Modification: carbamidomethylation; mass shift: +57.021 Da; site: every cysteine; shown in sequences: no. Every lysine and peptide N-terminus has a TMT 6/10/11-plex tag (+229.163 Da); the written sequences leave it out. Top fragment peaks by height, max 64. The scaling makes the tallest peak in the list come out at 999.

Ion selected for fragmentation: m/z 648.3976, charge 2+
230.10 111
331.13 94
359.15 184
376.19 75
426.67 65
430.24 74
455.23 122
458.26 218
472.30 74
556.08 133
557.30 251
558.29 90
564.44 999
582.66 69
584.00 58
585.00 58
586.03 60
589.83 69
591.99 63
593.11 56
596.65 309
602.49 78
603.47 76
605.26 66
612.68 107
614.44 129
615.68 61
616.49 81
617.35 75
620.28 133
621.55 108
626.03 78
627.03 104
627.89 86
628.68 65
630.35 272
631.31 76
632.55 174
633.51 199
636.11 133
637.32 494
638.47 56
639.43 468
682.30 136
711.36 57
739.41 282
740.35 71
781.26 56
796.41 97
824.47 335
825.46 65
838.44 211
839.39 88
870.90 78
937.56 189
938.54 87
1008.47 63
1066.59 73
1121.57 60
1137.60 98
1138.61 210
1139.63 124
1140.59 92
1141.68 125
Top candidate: EVVGPLPSLR
Match probability: 99%
Lower-ranked matches: -
Chemical formula: C56[13C]4H103N14[15N]O16; Calculated mass: 1294.7812 Da; Error: -0.4 ppm; Matched intensity: 37%; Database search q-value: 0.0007; Protein's organism: Mus musculus; Measured neutral mass: 1294.781 Da; Stretches of unproven order: P7-S8
Annotation:
a1 331.13
b1 359.15
a2 430.24
y4-NH3 455.23
b2 458.26
y4 472.30
b3 557.30
b3 M+1 558.29
b4 614.44
prec-H2O++ 639.43
y6 682.30
b5 711.36
y7 739.41
y7 M+1 740.35
b6 824.47
b6 M+1 825.46
y8 838.44
y8 M+1 839.39
y9 937.56
y9 M+1 938.54
b8 1008.47
b9 1121.57

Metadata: Sample species: Mus musculus. The protein sample was treated with trypsin for digestion. The measurements used Orbitrap Fusion Lumos as the mass spectrometer and CID for fragmentation. MS2 resolution: low (0.5 m/z tolerance).